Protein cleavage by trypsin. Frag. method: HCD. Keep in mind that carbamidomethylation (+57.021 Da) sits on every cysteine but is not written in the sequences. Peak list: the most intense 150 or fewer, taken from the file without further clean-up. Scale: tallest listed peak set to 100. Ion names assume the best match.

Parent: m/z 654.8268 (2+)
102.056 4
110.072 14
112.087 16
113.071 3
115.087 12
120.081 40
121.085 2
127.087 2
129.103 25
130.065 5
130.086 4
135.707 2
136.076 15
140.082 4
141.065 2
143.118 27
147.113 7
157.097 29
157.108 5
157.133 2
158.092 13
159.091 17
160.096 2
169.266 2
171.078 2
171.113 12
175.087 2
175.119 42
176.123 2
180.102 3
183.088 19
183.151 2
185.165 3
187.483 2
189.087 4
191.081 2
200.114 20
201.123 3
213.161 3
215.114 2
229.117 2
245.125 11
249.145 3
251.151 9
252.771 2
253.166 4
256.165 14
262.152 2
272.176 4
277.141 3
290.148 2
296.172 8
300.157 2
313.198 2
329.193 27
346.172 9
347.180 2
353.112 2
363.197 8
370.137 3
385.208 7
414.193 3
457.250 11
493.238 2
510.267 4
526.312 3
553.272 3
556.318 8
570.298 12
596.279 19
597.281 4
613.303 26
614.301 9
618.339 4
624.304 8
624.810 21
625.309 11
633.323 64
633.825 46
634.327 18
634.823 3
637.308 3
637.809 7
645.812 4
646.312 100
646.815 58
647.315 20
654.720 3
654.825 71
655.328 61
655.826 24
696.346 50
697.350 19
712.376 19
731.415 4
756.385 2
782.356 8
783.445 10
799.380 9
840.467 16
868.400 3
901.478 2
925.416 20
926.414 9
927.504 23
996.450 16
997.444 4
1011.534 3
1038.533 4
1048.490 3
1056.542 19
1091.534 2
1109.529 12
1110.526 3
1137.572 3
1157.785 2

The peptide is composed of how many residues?
11 residues.

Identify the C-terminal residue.
R, that is, arginine.

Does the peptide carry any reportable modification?
Reportable modification: yes; carbamylation on the N-terminus.

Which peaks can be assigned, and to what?
112.087,immonium R-NH3
120.081,immonium F
121.085,immonium F M+1
157.108,y_1-H2O
158.092,y_1-NH3
159.091,immonium W
160.096,immonium W M+1
171.078,internal-TS-H2O
175.119,y_1
176.123,y_1 M+1
189.087,internal-TS
200.114,b_1
245.125,y_2-NH3
262.152,y_2
296.172,b_2-NH3
313.198,b_2
346.172,y_3-NH3
363.197,y_3
493.238,y_4-NH3
510.267,y_4
596.279,b_6-NH3
597.281,b_6-NH3 M+1
613.303,b_6
614.301,b_6 M+1
645.812,prec-H2O(2+)
646.312,prec-NH3(2+)
646.815,prec-NH3(2+) M+1
647.315,prec-NH3(2+) M+2
654.825,prec(2+)
655.328,prec(2+) M+1
655.826,prec(2+) M+2
696.346,y_5
697.350,y_5 M+1
782.356,b_7-NH3
799.380,b_7
868.400,y_7
925.416,y_8
926.414,y_8 M+1
996.450,y_9
1091.534,y_10-H2O
1109.529,y_10
1110.526,y_10 M+1

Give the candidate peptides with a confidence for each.
(+43.01)-RLAGGDWFTSR
Estimated probability: 0.99

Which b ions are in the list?
b1, b2, b6 and b7.

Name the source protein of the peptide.
Serine/threonine-protein phosphatase 2A 65 kDa regulatory subunit A alpha isoform (PPP2R1A, P30153), residues 134 to 144.